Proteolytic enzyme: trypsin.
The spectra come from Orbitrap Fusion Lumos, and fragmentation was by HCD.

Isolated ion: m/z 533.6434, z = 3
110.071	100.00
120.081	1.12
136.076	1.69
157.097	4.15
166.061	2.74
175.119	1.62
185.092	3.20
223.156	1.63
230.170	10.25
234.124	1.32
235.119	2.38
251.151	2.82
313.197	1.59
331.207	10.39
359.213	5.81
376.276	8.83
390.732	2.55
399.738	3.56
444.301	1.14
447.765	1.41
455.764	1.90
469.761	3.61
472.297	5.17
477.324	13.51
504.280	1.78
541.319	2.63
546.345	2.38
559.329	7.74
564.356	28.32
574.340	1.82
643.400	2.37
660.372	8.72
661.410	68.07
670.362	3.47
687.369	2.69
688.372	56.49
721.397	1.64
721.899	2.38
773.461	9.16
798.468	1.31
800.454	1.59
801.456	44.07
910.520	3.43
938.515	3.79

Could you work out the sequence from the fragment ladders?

Precursor at m/z 533.6434 and 3+, hence neutral mass 1597.908 Da.

Here is the y series, read from the C-terminus and starting from water plus a proton (19.018):
y1 376.276: +357.258 = K(+229.16)
y2 477.324: +101.048 = T
y3 564.356: +87.032 = S
y4 661.410: +97.054 = P
y5 798.468: +137.058 = H
From the end of the y ladder to the whole peptide (MH+): 800.45 = a stretch of undetermined residues

The b series goes from the N-terminus, and its starting value is a proton (1.007):
b1 359.213: +358.206 = E with the terminal +229.16
b2 472.297: +113.084 = L/I
b3 559.329: +87.032 = S
b4 688.372: +129.043 = E
b5 801.456: +113.084 = L/I
b6 938.515: +137.059 = H

The match is the peptide (+229.16)-EISELHPSTK(+229.16). Its calculated mass is 1597.908 Da. The mass differences alone cannot distinguish L from I.

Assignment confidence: 99%
Peaks accounted for: imm H at 110.071, int(PS-CO) at 157.097, int(PS) at 185.092, int(LH-CO) at 223.156, intact tag at 230.170, int(HP) at 235.119, int(LH) at 251.151, y(4)²⁺ at 331.207, b(1) at 359.213, y(1) at 376.276, y(5)-H2O²⁺ at 390.732, y(5)²⁺ at 399.738, a(2) at 444.301, y(6)-NH3²⁺ at 447.765, b(6)²⁺ at 469.761, b(2) at 472.297, y(2) at 477.324, b(3)-H2O at 541.319, y(3)-H2O at 546.345, b(3) at 559.329, y(3) at 564.356, y(4)-H2O at 643.400, a(4) at 660.372, y(4) at 661.410, b(4)-H2O at 670.362, b(4) at 688.372, a(5) at 773.461, y(5) at 798.468, b(5) at 801.456, a(6) at 910.520, b(6) at 938.515